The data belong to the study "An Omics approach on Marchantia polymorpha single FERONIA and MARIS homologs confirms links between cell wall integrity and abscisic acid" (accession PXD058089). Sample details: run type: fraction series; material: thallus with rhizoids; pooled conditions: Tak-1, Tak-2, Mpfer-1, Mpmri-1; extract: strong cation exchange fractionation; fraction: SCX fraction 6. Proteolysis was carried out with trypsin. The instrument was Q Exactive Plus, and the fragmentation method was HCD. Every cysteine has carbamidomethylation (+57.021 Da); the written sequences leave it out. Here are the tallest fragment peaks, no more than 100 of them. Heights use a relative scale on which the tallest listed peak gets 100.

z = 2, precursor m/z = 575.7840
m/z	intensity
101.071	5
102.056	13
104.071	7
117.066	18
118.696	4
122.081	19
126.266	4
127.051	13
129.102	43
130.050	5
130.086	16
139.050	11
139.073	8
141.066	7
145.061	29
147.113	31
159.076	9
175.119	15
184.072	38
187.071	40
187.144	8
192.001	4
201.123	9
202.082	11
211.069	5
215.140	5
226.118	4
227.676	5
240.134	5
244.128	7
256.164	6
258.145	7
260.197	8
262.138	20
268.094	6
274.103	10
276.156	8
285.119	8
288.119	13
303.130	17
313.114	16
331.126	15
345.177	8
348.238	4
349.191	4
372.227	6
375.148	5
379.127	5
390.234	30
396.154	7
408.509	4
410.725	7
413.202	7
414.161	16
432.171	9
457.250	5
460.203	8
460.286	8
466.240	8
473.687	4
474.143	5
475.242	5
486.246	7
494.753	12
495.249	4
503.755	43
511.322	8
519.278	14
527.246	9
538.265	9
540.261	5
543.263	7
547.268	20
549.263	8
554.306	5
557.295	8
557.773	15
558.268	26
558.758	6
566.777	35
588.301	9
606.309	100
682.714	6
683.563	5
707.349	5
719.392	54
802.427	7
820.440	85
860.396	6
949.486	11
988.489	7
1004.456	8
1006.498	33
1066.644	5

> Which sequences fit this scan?
GSGETISEKDK 99%

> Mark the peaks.
102.056,E immonium
117.066,a2
127.051,b2-H2O
129.102,y1-H2O
130.086,y1-NH3
145.061,b2
147.113,y1
159.076,int GE-CO
184.072,b3-H2O
187.071,int GE
187.144,int TI-CO
201.123,int IS
202.082,b3
215.140,int TI
240.134,int EK-H2O
244.128,y2-H2O
258.145,int EK
262.138,y2
274.103,int SGE
288.119,int GET
303.130,a4
313.114,b4-H2O
331.126,b4
345.177,int SEK
372.227,y3-H2O
375.148,int SGET
390.234,y3
410.725,y7++
414.161,b5-H2O
432.171,b5
460.203,int SEKD
466.240,y8-H2O++
475.242,y8++
494.753,y9-H2O++
495.249,y9-NH3++
503.755,y9++
519.278,y4
527.246,b6-H2O
538.265,y10-H2O++
547.268,y10++
566.777,prec-H2O++
588.301,y5-H2O
606.309,y5
719.392,y6
802.427,y7-H2O
820.440,y7
949.486,y8
988.489,y9-H2O
1004.456,b10
1006.498,y9

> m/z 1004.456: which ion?
mz=1004.456; ion=b10; description=the first 10 residues (GSGETISEKD), charge 1+

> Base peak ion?
mz=606.309; ion=y5; description=the last 5 residues (SEKDK), charge 1+